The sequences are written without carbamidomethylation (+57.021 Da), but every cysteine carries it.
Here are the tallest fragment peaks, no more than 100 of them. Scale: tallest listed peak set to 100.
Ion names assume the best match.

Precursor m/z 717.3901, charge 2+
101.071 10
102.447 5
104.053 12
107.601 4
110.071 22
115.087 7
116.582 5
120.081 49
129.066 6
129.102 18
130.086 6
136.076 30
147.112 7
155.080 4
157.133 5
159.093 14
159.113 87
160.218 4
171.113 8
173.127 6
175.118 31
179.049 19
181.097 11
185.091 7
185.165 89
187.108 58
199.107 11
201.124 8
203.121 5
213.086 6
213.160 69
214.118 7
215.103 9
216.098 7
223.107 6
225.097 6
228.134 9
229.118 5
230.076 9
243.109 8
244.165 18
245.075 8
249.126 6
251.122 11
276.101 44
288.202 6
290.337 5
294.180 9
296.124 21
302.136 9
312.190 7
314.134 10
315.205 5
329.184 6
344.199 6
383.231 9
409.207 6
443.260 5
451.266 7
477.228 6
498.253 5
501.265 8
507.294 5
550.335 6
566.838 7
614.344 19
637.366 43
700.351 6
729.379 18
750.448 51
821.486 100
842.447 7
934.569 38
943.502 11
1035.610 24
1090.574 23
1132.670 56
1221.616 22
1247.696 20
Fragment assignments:
y1 147.112
y2 244.165
y3 315.205
y5 501.265
y6 614.344
y7 729.379
y9 943.502
y10 1090.574
y11 1221.616
b2 213.160
b3 344.199
y1-18 129.102
y1-17 130.086
a2 185.165
immonium M 104.053
immonium F 120.081
Possible peptides: {"IVMFTIDIGEAPK": "99%"}
Formula: C66H108N14O19S | Calculated monoisotopic mass: 1432.7636 Da | Cleavages seen: 9 of 12 | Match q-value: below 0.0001 | Organism: Homo sapiens | Precursor neutral mass: 1432.766 Da

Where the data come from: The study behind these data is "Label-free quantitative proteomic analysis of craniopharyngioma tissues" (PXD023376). Biological source: Homo sapiens. Label-free proteomic comparison of the two craniopharyngioma subtypes, adamantinomatous (ACP) and papillary (PCP), using frozen tumor tissue. Six ACP and six PCP tumors were each analysed by single-run LC-MS/MS to find subtype-associated protein changes. Recorded for this sample: material: tumor tissue; clinical group: papillary craniopharyngioma. The digest was prepared with trypsin. Which instrument and fragmentation? Q Exactive Plus and HCD.